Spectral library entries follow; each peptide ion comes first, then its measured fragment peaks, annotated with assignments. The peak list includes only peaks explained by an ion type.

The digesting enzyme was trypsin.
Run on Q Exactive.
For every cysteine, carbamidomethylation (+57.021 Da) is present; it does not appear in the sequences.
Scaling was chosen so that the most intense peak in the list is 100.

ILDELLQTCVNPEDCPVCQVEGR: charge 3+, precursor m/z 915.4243
157.108	10	y1-H2O
175.119	37	y1
199.107	20	PE-CO internal
199.180	25	a2
212.103	17	NP internal
227.103	21	PE internal
227.175	14	b2
232.140	29	y2
342.130	21	PED internal
358.160	39	LDE internal
361.183	19	y3
471.245	41	b4
485.215	11	PVCQ internal
502.160	15	PEDC internal
552.750	18	y9++
556.335	11	a5
584.329	20	b5
588.311	17	y5
697.417	12	b6
723.311	20	y12++
748.339	52	y6
825.472	10	b7
944.459	100	y8
1104.497	46	y9
1219.514	40	y10
1445.610	40	y12
Reliability: 99%

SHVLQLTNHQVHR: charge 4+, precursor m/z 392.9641
110.071	48	imm. H
112.087	6	imm. R-NH3
158.092	6	y1-NH3
175.119	56	y1
197.103	6	a2
207.087	5	b2-H2O
225.098	94	b2
252.110	8	NH internal
306.156	5	b3-H2O
312.177	24	y2
324.167	100	b3
338.686	34	y5++
353.157	9	TNH internal
387.193	11	y6-NH3++
395.707	16	y6++
409.257	5	a4
411.246	30	y3
437.251	28	b4
437.718	18	y7-NH3++
446.231	25	y7++
502.772	12	y8++
521.295	4	y4-H2O
522.280	7	y4-NH3
539.305	41	y4
558.290	7	y9-NH3++
565.309	14	b5
676.363	22	y5
790.408	7	y6
Reliability: 99%

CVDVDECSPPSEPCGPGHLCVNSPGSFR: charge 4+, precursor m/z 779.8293
110.071	22	imm. H
133.043	29	a1
175.119	15	y1
215.103	10	VD internal
230.096	11	PC-CO internal
232.112	52	a2
245.077	11	DE internal
258.091	15	PC internal
260.107	23	b2
264.134	15	SPP-H2O internal
282.146	13	SPP internal
296.124	12	PSE-H2O internal
314.134	8	PSE internal
375.133	58	b3
411.187	31	PPSE internal
446.207	14	a4
474.202	23	b4
563.293	30	y5
581.266	9	y16+++
589.228	36	b5
606.245	9	PCGPGH internal
650.327	18	y6
717.994	36	y20+++
718.272	12	b6
742.857	24	y14++
764.367	32	y7
822.873	10	y15++
863.441	30	y8
871.398	100	y16++
926.914	10	y17-H2O++
979.436	8	y18++
1018.960	11	y19-H2O++
1019.457	15	y19-NH3++
1023.469	66	y9
1027.962	49	y19++
1076.488	30	y20++
1136.549	35	y10
1273.612	12	y11
1427.685	12	y13
1484.706	16	y14
1741.784	13	y16
Reliability: 99%

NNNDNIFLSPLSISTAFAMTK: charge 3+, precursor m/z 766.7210
120.081	80	imm. F
183.149	58	PL-CO internal
211.144	32	PL internal
212.066	13	b2-NH3
229.094	25	b2
248.161	35	y2
280.166	80	LSP-H2O internal
298.177	44	LSP internal
379.202	46	y3
450.238	47	y4
458.166	16	b4
572.208	30	b5
597.307	21	y5
668.264	42	b6-NH3
668.346	31	y6
685.289	77	b6
769.397	32	y7
815.329	36	b7-NH3
856.424	100	y8
969.509	29	y9
1056.543	79	y10
1169.628	17	y11
1266.679	31	y12
Reliability: 99%

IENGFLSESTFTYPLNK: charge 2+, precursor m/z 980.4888
120.081	18	imm. F
129.102	7	y1-H2O
136.076	3	imm. Y
147.113	3	y1
172.071	10	NG internal
183.149	5	PL-CO internal
205.097	3	GF internal
211.144	8	PL internal
215.140	12	a2
243.134	20	b2
243.145	5	y2-H2O
244.129	6	y2-NH3
261.156	23	y2
283.104	7	ENG-H2O internal
301.115	5	ENG internal
318.183	2	GFL internal
319.140	23	NGF internal
325.188	10	PLN internal
357.177	6	b3
374.241	6	y3
414.198	4	b4
432.226	4	NGFL internal
448.183	4	ENGF internal
453.282	3	y4-H2O
454.266	12	y4-NH3
471.293	100	y4
488.250	2	YPLN internal
533.274	7	a5
544.242	8	b5-NH3
561.268	5	b5
634.356	14	y5
735.402	11	y6
882.469	4	y7
983.515	6	y8
1070.553	7	y9
1199.591	3	y10
1286.626	14	y11
1399.711	9	y12
Reliability: 99%